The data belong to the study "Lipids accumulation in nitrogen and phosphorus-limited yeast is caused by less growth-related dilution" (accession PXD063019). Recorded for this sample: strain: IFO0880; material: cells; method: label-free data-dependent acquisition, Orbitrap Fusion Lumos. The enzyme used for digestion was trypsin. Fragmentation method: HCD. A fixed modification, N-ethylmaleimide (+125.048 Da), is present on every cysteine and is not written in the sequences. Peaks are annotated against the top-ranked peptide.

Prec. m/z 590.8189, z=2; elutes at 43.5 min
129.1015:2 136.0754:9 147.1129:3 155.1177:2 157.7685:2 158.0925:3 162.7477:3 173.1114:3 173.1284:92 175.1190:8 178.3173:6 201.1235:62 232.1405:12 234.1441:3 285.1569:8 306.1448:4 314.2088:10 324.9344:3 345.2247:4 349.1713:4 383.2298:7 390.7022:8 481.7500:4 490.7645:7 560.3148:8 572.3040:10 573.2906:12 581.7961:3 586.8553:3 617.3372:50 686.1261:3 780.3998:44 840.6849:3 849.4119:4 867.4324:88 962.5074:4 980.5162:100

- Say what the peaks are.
  136.0754 → immonium Y
158.0925 → y1-NH3
173.1284 → a2
175.1190 → y1
201.1235 → b2
314.2088 → b3
345.2247 → y3
383.2298 → b4-H2O
390.7022 → y7++
490.7645 → y9++
560.3148 → y5
617.3372 → y6
780.3998 → y7
867.4324 → y8
962.5074 → y9-H2O
980.5162 → y9

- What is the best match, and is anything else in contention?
  TVLSYGSQGLR (firm)

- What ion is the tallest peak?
  The identity of the m/z 980.5162 peak is y9: the last 9 residues (LSYGSQGLR), charge 1+.

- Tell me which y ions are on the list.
  y1, y3, y5, y6, y7, y8 and y9.

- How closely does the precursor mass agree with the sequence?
  Since the calculated m/z is 590.8197, the error works out to -1.3 ppm.